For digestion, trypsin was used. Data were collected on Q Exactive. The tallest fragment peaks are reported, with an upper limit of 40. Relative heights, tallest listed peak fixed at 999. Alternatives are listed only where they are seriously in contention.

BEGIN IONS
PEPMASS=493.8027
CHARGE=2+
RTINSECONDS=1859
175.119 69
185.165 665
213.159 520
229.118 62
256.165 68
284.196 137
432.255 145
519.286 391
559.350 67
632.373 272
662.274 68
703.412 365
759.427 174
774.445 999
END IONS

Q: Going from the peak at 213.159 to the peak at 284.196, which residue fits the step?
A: A residue mass of 71.037, that of alanine (A), matches the observed gap of 71.037.

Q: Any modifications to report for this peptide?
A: None to report.

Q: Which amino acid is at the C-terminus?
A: Residue: arginine (R).

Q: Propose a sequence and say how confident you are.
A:
- VLAAISGLSR (confidence 0.99)

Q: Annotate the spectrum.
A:
175.119 → y1
185.165 → a2
213.159 → b2
256.165 → internal LAA
284.196 → b3
432.255 → y4
519.286 → y5
632.373 → y6
703.412 → y7
774.445 → y8

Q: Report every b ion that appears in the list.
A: b2 and b3.

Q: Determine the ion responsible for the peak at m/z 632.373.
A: For m/z 632.373, the assignment is y6: the last 6 residues (ISGLSR), charge 1+.